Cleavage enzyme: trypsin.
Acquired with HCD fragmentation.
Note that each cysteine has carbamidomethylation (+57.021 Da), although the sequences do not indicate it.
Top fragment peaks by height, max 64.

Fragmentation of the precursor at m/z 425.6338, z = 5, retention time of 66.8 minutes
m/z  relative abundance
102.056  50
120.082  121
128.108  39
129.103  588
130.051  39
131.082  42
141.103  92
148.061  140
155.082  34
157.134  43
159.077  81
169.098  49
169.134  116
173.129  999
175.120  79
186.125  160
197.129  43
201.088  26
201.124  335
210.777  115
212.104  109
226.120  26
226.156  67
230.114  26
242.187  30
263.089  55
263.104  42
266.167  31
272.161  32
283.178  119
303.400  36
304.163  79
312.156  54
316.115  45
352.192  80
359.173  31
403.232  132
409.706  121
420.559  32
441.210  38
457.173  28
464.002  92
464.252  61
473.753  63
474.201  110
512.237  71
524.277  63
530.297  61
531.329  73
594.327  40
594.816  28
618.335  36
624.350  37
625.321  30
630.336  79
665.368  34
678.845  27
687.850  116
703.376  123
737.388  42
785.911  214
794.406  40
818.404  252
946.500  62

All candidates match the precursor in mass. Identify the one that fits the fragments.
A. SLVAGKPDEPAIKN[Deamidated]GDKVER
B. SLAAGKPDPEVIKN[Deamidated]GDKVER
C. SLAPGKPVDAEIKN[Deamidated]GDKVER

Best fit: C
Series b and y, matched ions: 13 for A, 15 for B and 22 for C.

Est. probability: 99%
Matched peaks: y1+ = 175.120, y2+ = 304.163, y3+ = 403.232, y4+ = 531.329, y4++ = 266.167, y6+ = 703.376, y6++ = 352.192, y7+ = 818.404, y7++ = 409.706, y8+ = 946.500, y8++ = 473.753, y9++ = 530.297, y10++ = 594.816, y11++ = 630.336, y11+++ = 420.559, y12++ = 687.850, y13++ = 737.388, y14++ = 785.911, y14+++ = 524.277, y17+++ = 618.335, b2+ = 201.124, b3+ = 272.161, y12-H2O++ = 678.845, a2+ = 173.129, int(AP-CO) = 141.103, int(PG) = 155.082, int(AP) = 169.098, int(PV-CO) = 169.134, int(GK) = 186.125, int(PV) = 197.129, int(AE) = 201.088, int(APG) = 226.120, int(KP) = 226.156, int(IK) = 242.187, int(PGK) = 283.178, int(PVD) = 312.156, int(DAE) = 316.115, int(PVDAE) = 512.237, int(PGKPVD) = 594.327, int(PVDAEI) = 625.321, immonium E = 102.056